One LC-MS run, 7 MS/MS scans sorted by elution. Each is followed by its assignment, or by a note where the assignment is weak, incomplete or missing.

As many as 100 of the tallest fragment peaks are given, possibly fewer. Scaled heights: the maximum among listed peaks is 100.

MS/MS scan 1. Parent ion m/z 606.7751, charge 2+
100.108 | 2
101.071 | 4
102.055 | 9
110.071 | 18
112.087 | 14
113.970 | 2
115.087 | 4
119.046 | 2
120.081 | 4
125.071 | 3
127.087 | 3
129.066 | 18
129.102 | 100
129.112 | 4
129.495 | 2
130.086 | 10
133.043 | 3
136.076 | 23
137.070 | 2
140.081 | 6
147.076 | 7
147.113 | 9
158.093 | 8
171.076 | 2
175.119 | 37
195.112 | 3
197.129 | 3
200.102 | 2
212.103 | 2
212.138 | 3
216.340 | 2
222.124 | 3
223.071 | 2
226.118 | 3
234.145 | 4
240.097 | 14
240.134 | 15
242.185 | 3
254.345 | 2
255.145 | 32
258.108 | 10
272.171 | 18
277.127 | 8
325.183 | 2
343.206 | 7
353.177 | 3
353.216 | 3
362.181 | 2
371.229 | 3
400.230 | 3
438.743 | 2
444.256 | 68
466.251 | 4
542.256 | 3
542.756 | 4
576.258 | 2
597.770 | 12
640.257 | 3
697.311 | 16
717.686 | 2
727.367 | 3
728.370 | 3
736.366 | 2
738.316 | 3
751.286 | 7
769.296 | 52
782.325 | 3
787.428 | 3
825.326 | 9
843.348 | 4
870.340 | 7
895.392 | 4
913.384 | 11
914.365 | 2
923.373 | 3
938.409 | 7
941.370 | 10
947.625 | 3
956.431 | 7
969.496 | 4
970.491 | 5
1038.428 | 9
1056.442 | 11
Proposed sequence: EQLSSSDTAPR with a sodium ion in place of a proton (+21.982 Da) (unlocalised)
ID confidence: probable
Protein's organism: Homo sapiens; Measured neutral mass: 1211.536 Da
Fragment assignments:
y1: 175.119
y2: 272.171
y3: 343.206
y4: 444.256
y10++: 542.256
b2: 258.108
b7: 769.296
b8: 870.340
b9: 941.370
b10: 1038.428
y1-NH3: 158.093
y2-NH3: 255.145
y8-NH3: 825.326
y9-NH3: 938.409
b2-H2O: 240.097
b3-H2O: 353.177
b7-H2O: 751.286
b9-H2O: 923.373
a1: 102.055
a9: 913.384
p-H2O++: 597.770
imm(Q): 101.071
imm(R-NH3): 112.087
imm(R): 129.112

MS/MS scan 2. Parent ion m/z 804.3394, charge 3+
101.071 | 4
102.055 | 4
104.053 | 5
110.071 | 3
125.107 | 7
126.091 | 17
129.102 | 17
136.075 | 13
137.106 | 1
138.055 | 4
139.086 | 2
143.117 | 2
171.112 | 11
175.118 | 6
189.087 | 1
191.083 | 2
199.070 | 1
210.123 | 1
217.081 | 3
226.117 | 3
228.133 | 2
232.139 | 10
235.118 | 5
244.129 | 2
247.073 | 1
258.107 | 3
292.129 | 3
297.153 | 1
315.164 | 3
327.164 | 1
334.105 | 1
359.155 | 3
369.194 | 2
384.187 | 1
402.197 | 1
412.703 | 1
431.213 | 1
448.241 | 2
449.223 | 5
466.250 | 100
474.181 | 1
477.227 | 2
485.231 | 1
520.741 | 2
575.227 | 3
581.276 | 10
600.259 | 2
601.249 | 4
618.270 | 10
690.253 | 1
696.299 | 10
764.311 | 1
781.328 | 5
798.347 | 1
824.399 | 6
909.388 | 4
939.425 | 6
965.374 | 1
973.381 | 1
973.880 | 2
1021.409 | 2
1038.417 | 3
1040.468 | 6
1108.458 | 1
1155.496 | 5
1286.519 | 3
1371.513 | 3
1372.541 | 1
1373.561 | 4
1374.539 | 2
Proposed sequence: (ac)-KGSSTDYQESMDTDKDDPHGR
ID confidence: probable
Modified residues: acetylation on the N-terminus; Formula: C96H147N29O42S; Mass error: -0.6 ppm; Protein's organism: Homo sapiens; Measured neutral mass: 2409.996 Da
Fragment assignments:
y1: 175.118
y2: 232.139
y3: 369.194
y4: 466.250
y5: 581.276
y6: 696.299
y7: 824.399
y7++: 412.703
y8: 939.425
y9: 1040.468
y9++: 520.741
y10: 1155.496
y11: 1286.519
y12: 1373.561
b1: 171.112
b2: 228.133
b3: 315.164
b4: 402.197
b6: 618.270
b7: 781.328
b8: 909.388
b12: 1371.513
b17++: 973.381
y4-H2O: 448.241
y4-NH3: 449.223
b2-H2O: 210.123
b3-H2O: 297.153
b4-H2O: 384.187
b5-H2O: 485.231
b6-H2O: 600.259
b6-NH3: 601.249
b7-NH3: 764.311
b9-NH3: 1021.409
a1: 143.117
int ST: 189.087
int TD-H2O: 199.070
int TD: 217.081
int PH: 235.118
int DK: 244.129
int MD: 247.073
int QE: 258.107
int YQ: 292.129
int SMD: 334.105
int DKD: 359.155
int DKDD: 474.181
imm(Q): 101.071
imm(E): 102.055
imm(M): 104.053
imm(H): 110.071
imm(Y): 136.075
b17++ isotope: 973.880

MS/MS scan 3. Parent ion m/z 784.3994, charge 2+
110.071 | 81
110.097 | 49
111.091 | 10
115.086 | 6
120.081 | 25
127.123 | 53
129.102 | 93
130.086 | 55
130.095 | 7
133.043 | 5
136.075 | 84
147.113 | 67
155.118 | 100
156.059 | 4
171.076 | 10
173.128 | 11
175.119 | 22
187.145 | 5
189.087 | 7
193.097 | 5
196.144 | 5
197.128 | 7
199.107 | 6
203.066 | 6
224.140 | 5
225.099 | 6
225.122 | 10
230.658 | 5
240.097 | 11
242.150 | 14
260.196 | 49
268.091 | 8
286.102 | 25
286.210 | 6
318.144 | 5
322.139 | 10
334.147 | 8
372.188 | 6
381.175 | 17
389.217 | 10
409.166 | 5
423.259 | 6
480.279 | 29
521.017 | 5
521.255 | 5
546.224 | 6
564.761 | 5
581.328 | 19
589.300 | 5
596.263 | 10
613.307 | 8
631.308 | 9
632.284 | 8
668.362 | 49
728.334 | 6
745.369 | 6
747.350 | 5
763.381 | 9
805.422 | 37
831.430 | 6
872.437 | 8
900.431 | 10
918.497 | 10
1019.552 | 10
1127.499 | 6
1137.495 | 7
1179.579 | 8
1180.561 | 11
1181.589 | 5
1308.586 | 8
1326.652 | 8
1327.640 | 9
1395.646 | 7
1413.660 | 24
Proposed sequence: (+26)-KSFC(cam)TIHSTGYLK
ID confidence: probable
Modified residues: an acetaldehyde adduct on the N-terminus and carbamidomethylation on C4; Mass error: -1.4 ppm; Protein's organism: Homo sapiens; Measured neutral mass: 1566.784 Da
Fragment assignments:
y1: 147.113
y2: 260.196
y3: 423.259
y4: 480.279
y5: 581.328
y6: 668.362
y7: 805.422
y8: 918.497
y9: 1019.552
y10: 1179.579
y11: 1326.652
y12: 1413.660
b1: 155.118
b2: 242.150
b3: 389.217
b6: 763.381
b7: 900.431
b11: 1308.586
y1-H2O: 129.102
y1-NH3: 130.086
y12-H2O: 1395.646
b2-H2O: 224.140
b2-NH3: 225.122
b3-NH3: 372.188
b5-H2O: 632.284
b6-H2O: 745.369
b10-NH3++: 564.761
a1: 127.123
a7: 872.437
int ST-H2O: 171.076
int ST: 189.087
int HS: 225.099
int TGY: 322.139
imm(H): 110.071
imm(F): 120.081
imm(C(cam)): 133.043
imm(Y): 136.075

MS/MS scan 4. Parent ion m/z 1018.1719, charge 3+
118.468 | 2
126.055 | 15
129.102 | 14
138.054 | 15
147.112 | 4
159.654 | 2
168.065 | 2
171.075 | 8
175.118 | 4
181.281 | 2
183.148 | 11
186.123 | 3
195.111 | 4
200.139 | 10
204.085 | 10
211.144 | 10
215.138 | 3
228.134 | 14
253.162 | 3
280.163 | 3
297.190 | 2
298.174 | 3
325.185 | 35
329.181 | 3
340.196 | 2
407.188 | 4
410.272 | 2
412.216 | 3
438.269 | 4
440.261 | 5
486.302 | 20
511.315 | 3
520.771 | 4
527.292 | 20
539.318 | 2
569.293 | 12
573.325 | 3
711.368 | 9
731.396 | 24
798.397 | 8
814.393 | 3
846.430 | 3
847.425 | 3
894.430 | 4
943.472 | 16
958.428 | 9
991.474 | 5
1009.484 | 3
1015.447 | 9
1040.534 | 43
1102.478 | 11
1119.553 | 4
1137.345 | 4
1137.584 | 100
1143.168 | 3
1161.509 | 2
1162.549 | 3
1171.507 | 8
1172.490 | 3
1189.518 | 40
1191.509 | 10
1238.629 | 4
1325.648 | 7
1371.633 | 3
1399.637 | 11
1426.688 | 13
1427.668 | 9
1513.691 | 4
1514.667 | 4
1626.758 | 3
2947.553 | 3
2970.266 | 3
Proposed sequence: (+26)-IRGSSPSSC(cam)GSSPLNITSTPPPDASSPGGKK
ID confidence: favoured
Measured neutral mass: 3051.494 Da
Fragment assignments:
y1: 147.112
y5: 486.302
y6: 573.325
y8: 731.396
y9: 846.430
y10: 943.472
y11: 1040.534
y11++: 520.771
y12: 1137.584
y12++: 569.293
y13: 1238.629
y14: 1325.648
y15: 1426.688
b4: 440.261
b5: 527.292
b7: 711.368
b8: 798.397
b9: 958.428
b10: 1015.447
b11: 1102.478
b12: 1189.518
b14: 1399.637
b15: 1513.691
b16: 1626.758
y1-H2O: 129.102
y23-NH3++: 1119.553
y24-H2O++: 1162.549
b12-H2O: 1171.507
b12-NH3: 1172.490
int PL-CO: 183.148
int GK: 186.123
int PP: 195.111
int PL: 211.144
int IT: 215.138
int SPL-H2O: 280.163
int SPL: 298.174
int PLN: 325.185
int NIT: 329.181
int PGGK: 340.196
int PPPD: 407.188
int SPLN: 412.216
int PLNI: 438.269

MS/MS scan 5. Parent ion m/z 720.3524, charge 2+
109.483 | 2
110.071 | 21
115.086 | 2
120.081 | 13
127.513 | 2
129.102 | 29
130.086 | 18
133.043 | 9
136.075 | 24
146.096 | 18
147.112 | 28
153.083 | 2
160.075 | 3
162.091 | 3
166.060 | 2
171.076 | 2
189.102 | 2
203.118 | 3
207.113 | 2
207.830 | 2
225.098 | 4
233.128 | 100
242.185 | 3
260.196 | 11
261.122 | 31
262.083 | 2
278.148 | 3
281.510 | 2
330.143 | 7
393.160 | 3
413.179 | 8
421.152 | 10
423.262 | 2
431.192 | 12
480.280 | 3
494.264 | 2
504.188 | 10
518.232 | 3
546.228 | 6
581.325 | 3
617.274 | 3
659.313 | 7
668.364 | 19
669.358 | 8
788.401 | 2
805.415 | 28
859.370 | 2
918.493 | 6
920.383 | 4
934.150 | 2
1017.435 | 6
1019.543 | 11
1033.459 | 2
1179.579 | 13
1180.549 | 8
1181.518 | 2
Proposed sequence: (+26)-SFC(cam)TIHSTGYLK
ID confidence: probable
Modified residues: an acetaldehyde adduct on the N-terminus and carbamidomethylation on C3; Mass error: -0.9 ppm; Protein's organism: Homo sapiens; Measured neutral mass: 1438.690 Da
Fragment assignments:
y1: 147.112
y2: 260.196
y3: 423.262
y4: 480.280
y5: 581.325
y6: 668.364
y7: 805.415
y8: 918.493
y9: 1019.543
y10: 1179.579
b2: 261.122
b3: 421.152
b7: 859.370
b9: 1017.435
y1-H2O: 129.102
y1-NH3: 130.086
y2-H2O: 242.185
y7-NH3: 788.401
b4-H2O: 504.188
b5-H2O: 617.274
a2: 233.128
a3: 393.160
int HS: 225.098
int C(cam)T: 262.083
imm(H): 110.071
imm(F): 120.081
imm(C(cam)): 133.043
imm(Y): 136.075

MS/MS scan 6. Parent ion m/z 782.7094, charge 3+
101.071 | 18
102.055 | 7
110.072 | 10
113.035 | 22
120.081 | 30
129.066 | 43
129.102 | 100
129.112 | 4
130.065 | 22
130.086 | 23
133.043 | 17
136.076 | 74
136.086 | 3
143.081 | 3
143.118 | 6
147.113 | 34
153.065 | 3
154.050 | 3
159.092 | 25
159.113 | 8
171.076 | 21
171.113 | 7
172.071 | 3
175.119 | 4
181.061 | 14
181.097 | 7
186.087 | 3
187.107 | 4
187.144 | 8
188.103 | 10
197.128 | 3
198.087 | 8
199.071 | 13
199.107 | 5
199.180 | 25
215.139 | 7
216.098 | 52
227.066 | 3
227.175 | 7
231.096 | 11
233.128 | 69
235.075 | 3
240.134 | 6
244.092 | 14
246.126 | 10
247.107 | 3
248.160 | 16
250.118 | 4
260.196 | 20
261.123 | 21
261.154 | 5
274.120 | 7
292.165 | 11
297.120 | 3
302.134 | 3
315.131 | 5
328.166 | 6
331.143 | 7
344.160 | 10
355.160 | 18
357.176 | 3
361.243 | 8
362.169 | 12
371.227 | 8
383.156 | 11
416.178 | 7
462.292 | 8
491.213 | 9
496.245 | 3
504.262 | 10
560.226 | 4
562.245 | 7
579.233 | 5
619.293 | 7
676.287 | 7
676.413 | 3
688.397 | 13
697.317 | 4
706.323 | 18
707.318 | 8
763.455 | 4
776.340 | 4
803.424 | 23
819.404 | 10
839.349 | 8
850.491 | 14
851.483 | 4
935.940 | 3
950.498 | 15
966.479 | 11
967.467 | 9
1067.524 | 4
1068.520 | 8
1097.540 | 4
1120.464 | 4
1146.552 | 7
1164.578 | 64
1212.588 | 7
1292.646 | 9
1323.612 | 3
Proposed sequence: TNPYTEANYKPTFLSDDELK
ID confidence: secure
Modified residues: none; Formula: C105H156N24O37; Mass error: +0.0 ppm; Protein's organism: Homo sapiens; Measured neutral mass: 2345.106 Da; Cleavage: one end was not made by the enzyme
Fragment assignments:
y1: 147.113
y2: 260.196
y4: 504.262
y5: 619.293
y6: 706.323
y7: 819.404
y8: 966.479
y9: 1067.524
y10: 1164.578
b2: 216.098
y1-H2O: 129.102
y1-NH3: 130.086
y3-H2O: 371.227
b2-H2O: 198.087
b2-NH3: 199.071
a2: 188.103
int EAN-H2O: 297.120
int TEA: 302.134
int EAN: 315.131
int PYT-H2O: 344.160
int PYT: 362.169
int TEAN: 416.178
int PYTE: 491.213
imm(E): 102.055
imm(F): 120.081
imm(Y): 136.076

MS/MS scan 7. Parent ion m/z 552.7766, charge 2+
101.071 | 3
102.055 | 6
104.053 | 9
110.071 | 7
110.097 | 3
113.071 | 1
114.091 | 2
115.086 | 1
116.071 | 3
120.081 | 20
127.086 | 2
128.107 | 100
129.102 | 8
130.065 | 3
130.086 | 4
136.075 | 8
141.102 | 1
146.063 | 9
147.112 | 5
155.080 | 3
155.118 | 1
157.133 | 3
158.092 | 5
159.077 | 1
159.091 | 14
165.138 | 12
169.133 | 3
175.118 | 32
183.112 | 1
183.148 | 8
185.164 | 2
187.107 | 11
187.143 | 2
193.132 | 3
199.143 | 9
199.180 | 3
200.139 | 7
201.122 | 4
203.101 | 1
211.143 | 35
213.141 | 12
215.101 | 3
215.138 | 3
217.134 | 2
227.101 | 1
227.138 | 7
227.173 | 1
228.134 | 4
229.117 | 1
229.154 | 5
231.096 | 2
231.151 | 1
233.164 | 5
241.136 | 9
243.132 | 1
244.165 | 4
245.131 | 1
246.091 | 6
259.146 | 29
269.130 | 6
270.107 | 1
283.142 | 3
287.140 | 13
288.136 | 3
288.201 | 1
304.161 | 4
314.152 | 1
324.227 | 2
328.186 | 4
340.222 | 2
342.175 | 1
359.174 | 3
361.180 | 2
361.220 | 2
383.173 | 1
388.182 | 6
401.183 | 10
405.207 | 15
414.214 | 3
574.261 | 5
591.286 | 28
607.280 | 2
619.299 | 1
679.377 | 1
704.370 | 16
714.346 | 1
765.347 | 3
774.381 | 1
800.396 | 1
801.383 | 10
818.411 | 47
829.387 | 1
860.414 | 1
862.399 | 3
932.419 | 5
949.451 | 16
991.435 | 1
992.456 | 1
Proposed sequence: (ac)-LMNLWTER
ID confidence: favoured
Measured neutral mass: 1103.539 Da
Fragment assignments:
y1: 175.118
y2: 304.161
y3: 405.207
y4: 591.286
y5: 704.370
y6: 818.411
y7: 949.451
b2: 287.140
b3: 401.183
y1-NH3: 158.092
y3-NH3: 388.182
y4-NH3: 574.261
y6-H2O: 800.396
y7-NH3: 932.419
b2-H2O: 269.130
b3-H2O: 383.173
a1: 128.107
a2: 259.146
int NL-CO: 200.139
int TE-CO: 203.101
int NL: 228.134
int TE: 231.096
int MN: 246.091
int MNL: 359.174
int NLW: 414.214
imm(E): 102.055
imm(M): 104.053
imm(W): 159.091

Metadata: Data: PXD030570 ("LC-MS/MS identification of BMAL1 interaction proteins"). The specimen is from Homo sapiens. Enzymatic digestion was performed using trypsin. The fragmentation method was HCD, and the measurements were made on Q Exactive.